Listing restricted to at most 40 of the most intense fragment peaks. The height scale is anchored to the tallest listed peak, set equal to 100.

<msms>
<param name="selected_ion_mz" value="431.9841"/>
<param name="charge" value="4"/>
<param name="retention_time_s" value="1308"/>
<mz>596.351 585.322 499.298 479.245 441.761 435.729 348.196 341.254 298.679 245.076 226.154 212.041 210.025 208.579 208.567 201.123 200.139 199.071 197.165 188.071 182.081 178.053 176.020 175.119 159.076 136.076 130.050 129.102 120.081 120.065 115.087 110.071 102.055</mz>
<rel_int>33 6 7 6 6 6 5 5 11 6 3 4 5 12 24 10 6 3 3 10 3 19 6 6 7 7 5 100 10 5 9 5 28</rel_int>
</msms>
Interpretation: KVIEDEESAKPPQVR
Confidence: 0.90
Chemical formula: C74H125N21O26; Calculated monoisotopic mass: 1723.9105 Da; Intensity explained: 27%; Backbone bonds with an ion: 6 of 14; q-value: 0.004; Residues the ladder does not order: K1-I3, E4-D5, S8-K10, P12-V14
Annotated peaks:
ion	m/z
imm(E)	102.055
y1	175.119
y5 2+	298.679
b3	341.254
y8 2+	441.761
y4	499.298
b5	585.322
y5	596.351

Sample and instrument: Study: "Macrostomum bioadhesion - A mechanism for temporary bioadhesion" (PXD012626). The biological source of the sample is Macrostomum lignano. Experimental condition: strain: DV1; material: adhesive footprints. Proteolytic enzyme: chymotrypsin. The peptide ions were fragmented by HCD; the mass spectrometer was Q Exactive.